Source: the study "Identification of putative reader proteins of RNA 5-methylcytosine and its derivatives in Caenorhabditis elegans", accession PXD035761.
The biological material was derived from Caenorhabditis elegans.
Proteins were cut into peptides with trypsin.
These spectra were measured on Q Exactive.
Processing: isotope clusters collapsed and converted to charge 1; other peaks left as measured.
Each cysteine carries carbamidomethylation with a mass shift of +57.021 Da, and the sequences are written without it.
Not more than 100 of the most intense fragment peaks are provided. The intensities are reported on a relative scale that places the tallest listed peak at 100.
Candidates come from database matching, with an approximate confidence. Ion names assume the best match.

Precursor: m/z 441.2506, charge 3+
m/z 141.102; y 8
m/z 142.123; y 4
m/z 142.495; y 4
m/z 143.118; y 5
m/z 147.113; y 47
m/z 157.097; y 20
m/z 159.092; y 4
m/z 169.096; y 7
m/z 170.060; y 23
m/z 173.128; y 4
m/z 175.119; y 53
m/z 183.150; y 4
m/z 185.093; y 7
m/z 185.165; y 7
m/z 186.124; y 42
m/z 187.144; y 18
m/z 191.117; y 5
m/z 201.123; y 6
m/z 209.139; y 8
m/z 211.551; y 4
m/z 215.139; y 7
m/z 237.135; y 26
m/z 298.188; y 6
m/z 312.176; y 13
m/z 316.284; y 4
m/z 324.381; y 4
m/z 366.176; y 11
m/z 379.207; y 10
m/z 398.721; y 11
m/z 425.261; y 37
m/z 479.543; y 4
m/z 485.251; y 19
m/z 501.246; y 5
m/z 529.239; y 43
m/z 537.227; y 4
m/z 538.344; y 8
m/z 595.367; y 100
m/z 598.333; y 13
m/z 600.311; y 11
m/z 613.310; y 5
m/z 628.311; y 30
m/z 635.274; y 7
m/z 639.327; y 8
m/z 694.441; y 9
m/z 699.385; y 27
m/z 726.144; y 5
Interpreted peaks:
175.119	y1
312.176	y2
425.261	y3
538.344	y4
595.367	y5
298.188	y5 2+
694.441	y6
237.135	b2
366.176	b3
529.239	b4
628.311	b5
209.139	a2
501.246	a4
600.311	a5
157.097	internal VG
Rank 1: HVEYVVGILHR
Reliability: 0.99
Other possibilities: none found
Monoisotopic mass: 1320.7303 Da | Cleavages seen: 9 of 10 | From protein: RNA helicase (CELE_Y94H6A.5, Q688Z3) | Protein positions: 277-287 | Protein's organism: Caenorhabditis elegans